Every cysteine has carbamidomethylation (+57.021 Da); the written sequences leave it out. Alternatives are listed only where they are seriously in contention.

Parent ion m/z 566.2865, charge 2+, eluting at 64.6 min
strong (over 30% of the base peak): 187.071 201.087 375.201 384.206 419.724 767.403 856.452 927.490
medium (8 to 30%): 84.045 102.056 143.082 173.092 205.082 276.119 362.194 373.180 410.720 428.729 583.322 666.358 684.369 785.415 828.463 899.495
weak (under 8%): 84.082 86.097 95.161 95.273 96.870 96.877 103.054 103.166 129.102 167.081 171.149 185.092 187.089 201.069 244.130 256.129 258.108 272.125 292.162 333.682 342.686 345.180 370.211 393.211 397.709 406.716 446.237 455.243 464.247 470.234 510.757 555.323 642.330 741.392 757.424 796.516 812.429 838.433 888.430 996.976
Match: RSEPLTTAAEG (confidence 99%)
Explained intensity: 82%; Bonds covered: 8 of 10; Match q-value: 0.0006; Residues the ladder does not order: R1-S2, E10-G11
Ion assignments: {"84.05": "imm. E-H2O", "86.10": "imm. L/I", "102.06": "imm. E", "143.08": "internal AA", "173.09": "internal TA", "187.07": "y2-H2O", "201.09": "internal AE", "205.08": "y2", "244.13": "internal TAA", "258.11": "y3-H2O", "272.13": "internal AAE", "276.12": "y3", "292.16": "b5 2+", "333.68": "b6-H2O 2+", "342.69": "b6 2+", "373.18": "b3", "384.21": "b7-H2O 2+", "393.21": "b7 2+", "419.72": "b8-H2O 2+", "428.73": "b8 2+", "455.24": "b9-H2O 2+", "464.25": "b9 2+", "470.23": "b4", "555.32": "a5", "583.32": "b5", "666.36": "b6-H2O", "684.37": "b6", "757.42": "a7", "767.40": "b7-H2O", "785.42": "b7", "838.43": "b8-H2O", "856.45": "b8", "888.43": "y9", "899.50": "a9", "927.49": "b9"}

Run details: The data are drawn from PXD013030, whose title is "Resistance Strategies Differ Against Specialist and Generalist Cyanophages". Sample details: organism: Synechococcus; treatment: cyanophage infection. Digestion protease: trypsin. Instrument: Q Exactive; fragmentation: HCD.